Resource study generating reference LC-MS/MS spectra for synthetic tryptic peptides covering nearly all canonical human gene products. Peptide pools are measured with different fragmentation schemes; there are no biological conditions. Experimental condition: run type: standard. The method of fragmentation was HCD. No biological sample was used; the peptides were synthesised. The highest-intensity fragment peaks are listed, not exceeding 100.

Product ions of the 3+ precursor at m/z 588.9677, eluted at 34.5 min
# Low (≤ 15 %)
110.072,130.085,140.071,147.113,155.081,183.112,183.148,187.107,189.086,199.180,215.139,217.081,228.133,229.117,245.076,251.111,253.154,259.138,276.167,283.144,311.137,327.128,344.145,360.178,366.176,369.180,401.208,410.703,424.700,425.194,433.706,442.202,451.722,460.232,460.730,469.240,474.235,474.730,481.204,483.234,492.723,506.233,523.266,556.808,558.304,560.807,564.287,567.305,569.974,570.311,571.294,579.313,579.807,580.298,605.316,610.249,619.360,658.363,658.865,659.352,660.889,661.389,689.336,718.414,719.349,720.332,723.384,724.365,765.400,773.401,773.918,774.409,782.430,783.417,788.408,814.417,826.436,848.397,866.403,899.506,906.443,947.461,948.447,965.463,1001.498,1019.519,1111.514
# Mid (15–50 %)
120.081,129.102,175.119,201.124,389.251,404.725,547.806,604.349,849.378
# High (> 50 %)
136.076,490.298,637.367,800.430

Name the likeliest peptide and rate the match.
QKHEVDEVYFTLTR
Match probability: 99%
Lower-ranked matches: nothing close

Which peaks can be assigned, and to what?
110.07 (imm(H)), 120.08 (b2-H2O²⁺), 136.08 (imm(Y)), 175.12 (y1), 201.12 (int. EV-CO), 215.14 (int. TL), 217.08 (int. DE-CO), 229.12 (int. EV), 245.08 (int. DE), 259.14 (y2-NH3), 276.17 (y2), 283.14 (int. YF-CO), 311.14 (int. YF), 344.15 (int. EVD), 360.18 (b6-H2O²⁺), 366.18 (int. HEV), 369.18 (b6²⁺), 389.25 (y3), 424.70 (b7-H2O²⁺), 425.19 (b7-NH3²⁺), 433.71 (b7²⁺), 474.24 (b8-H2O²⁺), 474.73 (b8-NH3²⁺), 481.20 (int. HEVD), 483.23 (b8²⁺), 490.30 (y4), 506.23 (b4-NH3), 523.27 (b4), 619.36 (y5-H2O), 637.37 (y5), 719.35 (b6-H2O), 720.33 (b6-NH3), 782.43 (y6-H2O), 783.42 (y6-NH3), 800.43 (y6), 848.40 (b7-H2O), 849.38 (b7-NH3), 866.40 (b7), 899.51 (y7), 947.46 (b8-H2O), 948.45 (b8-NH3), 965.46 (b8), 1111.51 (b9-NH3)

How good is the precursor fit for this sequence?
With a calculated m/z of 588.9687, the error comes to -1.7 ppm.

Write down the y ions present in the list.
y1, y2, y3, y4, y5, y6 and y7.